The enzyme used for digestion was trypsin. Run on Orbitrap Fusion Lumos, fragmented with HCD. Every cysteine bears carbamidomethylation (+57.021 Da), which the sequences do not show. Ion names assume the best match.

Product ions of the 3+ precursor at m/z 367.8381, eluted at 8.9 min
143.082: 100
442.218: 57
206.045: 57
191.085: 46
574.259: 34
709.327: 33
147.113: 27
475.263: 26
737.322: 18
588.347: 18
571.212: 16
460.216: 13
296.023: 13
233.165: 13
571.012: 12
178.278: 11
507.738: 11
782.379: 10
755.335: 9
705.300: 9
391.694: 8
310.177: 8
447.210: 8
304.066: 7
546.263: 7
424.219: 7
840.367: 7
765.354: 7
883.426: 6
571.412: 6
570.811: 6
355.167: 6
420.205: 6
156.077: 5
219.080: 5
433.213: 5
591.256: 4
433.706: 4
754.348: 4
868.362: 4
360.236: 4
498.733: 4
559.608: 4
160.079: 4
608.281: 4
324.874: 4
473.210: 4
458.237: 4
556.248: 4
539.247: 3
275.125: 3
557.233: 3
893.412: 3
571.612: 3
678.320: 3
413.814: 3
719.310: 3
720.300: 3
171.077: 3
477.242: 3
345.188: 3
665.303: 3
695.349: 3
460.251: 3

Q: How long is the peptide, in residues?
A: It contains 9 residues.

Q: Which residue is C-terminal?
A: Lysine [K].

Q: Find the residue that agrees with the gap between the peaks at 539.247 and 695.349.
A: Difference 156.102, in line with arginine (R) (residue mass 156.101).

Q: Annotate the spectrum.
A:
147.113	y1
191.085	a2
219.080	b2
310.177	y2
345.188	TSR internal
391.694	y6(2+)
424.219	y3
433.213	y7-H2O(2+)
433.706	y7-NH3(2+)
442.218	y7(2+)
460.216	TSRD internal
473.210	SRDN internal
498.733	y8-H2O(2+)
507.738	y8(2+)
539.247	y4
678.320	y5-NH3
695.349	y5
765.354	y6-NH3
782.379	y6
883.426	y7

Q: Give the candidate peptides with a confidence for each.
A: SMTSRDNYK - confident

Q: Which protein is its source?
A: RNA demethylase ALKBH5 (ALKBH5, Q6P6C2, Homo sapiens), residues 16 to 24 (not unique: other genes encoding it, 1).

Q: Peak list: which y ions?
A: y1, y2, y3, y4, y5, y6, y7 and y8.

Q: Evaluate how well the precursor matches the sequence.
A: We calculate m/z 367.8380, so the error is +0.4 ppm.